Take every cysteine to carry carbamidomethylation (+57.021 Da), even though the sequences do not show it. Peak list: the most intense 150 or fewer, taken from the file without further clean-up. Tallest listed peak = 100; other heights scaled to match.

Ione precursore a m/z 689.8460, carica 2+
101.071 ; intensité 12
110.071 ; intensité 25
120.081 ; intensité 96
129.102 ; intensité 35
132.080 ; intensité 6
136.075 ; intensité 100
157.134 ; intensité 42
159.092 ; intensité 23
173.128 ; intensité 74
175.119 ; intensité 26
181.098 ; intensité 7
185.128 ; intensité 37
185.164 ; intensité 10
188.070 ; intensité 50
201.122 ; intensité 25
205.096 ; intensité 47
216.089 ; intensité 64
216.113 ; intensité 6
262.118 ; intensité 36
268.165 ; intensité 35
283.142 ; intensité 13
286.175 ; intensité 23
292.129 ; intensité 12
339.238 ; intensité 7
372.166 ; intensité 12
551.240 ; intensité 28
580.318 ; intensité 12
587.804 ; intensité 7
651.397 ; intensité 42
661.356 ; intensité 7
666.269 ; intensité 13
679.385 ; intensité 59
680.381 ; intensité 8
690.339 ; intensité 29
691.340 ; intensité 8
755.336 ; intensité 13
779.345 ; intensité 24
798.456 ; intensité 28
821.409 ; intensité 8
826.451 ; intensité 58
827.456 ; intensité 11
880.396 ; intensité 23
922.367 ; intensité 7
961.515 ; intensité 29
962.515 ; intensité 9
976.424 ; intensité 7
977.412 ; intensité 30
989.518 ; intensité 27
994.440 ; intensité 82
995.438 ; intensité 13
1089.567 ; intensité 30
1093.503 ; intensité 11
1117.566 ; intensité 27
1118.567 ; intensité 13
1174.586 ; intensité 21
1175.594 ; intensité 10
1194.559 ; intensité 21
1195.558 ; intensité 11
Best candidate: ALTVNTLDNMMR
Estimated confidence: near certain, 99%
Lower-ranked matches: none in contention
Modified residues: none | Precursor error: +2.2 ppm | Bonds covered: 8 of 11 | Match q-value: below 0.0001 | Protein match: Extracellular solute-binding protein (IGS65_008825, A0AAX1K1Z1)
Labelled peaks:
m/z 157.134: a2
m/z 175.119: y1
m/z 185.128: b2
m/z 268.165: b3-H2O
m/z 286.175: b3
m/z 551.240: y4
m/z 666.269: y5
m/z 779.345: y6
m/z 880.396: y7
m/z 976.424: y8-H2O
m/z 977.412: y8-NH3
m/z 994.440: y8
m/z 995.438: y8 iso1
m/z 1093.503: y9
m/z 1194.559: y10
m/z 1195.558: y10 iso1

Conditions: Source species: Streptococcus mutans serotype C. Sample conditions: material: cytoplasmic membrane; medium: Terleckyj defined medium; genotype: srtA deletion. For digestion, trypsin was used. The spectra were recorded on Q Exactive HF.